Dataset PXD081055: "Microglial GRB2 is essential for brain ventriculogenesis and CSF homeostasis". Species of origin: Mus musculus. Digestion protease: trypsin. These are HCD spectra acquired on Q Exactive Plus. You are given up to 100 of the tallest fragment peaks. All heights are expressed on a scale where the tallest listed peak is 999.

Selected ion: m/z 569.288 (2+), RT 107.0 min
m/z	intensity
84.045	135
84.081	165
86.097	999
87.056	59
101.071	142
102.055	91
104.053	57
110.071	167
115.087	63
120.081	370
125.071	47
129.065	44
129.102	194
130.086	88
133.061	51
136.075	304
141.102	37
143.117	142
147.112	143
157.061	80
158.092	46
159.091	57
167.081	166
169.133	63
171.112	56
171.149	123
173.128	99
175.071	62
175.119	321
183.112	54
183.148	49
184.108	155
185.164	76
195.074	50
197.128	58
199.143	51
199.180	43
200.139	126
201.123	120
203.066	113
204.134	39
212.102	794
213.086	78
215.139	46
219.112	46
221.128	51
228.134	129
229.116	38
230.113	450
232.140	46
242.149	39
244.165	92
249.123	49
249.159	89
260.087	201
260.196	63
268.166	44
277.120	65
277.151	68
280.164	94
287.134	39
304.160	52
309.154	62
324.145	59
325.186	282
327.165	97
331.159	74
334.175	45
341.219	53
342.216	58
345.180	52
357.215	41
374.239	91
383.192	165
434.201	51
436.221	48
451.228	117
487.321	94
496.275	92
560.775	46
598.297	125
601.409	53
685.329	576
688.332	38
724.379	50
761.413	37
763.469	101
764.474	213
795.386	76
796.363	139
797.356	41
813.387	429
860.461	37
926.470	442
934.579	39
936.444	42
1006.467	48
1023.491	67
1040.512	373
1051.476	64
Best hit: PNLQSFFER
How sure: 0.99
Other possibilities: n/a
Calculated monoisotopic mass: 1136.5615 Da
Cleavages seen: 8 of 8
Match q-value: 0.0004
Species: Mus musculus
Observed mass: 1136.561 Da
Order taken from the database: none
Annotation: Imm-E-H2O = 84.045 | Imm-L/I = 86.097 | Imm-N = 87.056 | Imm-Q = 101.071 | Imm-E = 102.055 | Imm-F = 120.081 | y1-NH3 = 158.092 | y1 = 175.119 | a2 = 184.108 | b2-NH3 = 195.074 | NL-CO internal = 200.139 | b2 = 212.102 | NL internal = 228.134 | LQ internal = 242.149 | FE-CO internal = 249.123 | FE internal = 277.120 | y2-NH3 = 287.134 | y2 = 304.160 | b3 = 325.186 | y3-NH3 = 434.201 | b4-NH3 = 436.221 | y3 = 451.228 | parent-NH3++ = 560.775 | y4 = 598.297 | y5 = 685.329 | y6-NH3 = 796.363 | y6 = 813.387 | y7 = 926.470 | y8-NH3 = 1023.491 | y8 = 1040.512